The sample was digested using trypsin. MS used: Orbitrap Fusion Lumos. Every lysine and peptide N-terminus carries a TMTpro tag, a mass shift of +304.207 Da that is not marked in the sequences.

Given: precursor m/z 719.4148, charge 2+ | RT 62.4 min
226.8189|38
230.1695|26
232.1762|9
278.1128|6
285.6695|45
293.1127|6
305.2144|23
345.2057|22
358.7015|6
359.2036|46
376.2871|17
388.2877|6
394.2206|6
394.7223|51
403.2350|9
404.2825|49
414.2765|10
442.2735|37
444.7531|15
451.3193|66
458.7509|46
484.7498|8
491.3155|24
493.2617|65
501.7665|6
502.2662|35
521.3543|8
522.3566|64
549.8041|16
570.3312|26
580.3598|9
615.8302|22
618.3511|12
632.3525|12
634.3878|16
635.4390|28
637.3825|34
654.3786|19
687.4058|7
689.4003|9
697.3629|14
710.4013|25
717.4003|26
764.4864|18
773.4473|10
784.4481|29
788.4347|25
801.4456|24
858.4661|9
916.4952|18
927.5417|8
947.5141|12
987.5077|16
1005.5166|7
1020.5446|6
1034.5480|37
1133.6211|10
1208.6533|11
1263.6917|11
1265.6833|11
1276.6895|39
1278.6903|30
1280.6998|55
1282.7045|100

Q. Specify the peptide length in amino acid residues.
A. 7 amino acid residues.

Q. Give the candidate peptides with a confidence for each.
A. VSYFGQ[Deamidated]K
Estimated confidence: secure, 99%
Other contenders: none

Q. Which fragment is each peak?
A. 305.2144 (cleaved tag), 376.2871 (a1), 404.2825 (b1), 451.3193 (y1), 491.3155 (b2), 580.3598 (y2), 637.3825 (y3), 654.3786 (b3), 773.4473 (a4), 784.4481 (y4), 801.4456 (b4), 858.4661 (b5), 947.5141 (y5), 987.5077 (b6), 1034.5480 (y6)

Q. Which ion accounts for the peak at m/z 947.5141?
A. The annotation at m/z 947.5141 is y5, which stands for the last 5 residues (YFGQK), charge 1+.

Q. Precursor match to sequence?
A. Compared with the calculated m/z (719.4153), the error amounts to -0.7 ppm.

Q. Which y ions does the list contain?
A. y1, y2, y3, y4, y5 and y6.

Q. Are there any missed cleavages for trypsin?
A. Count: 0.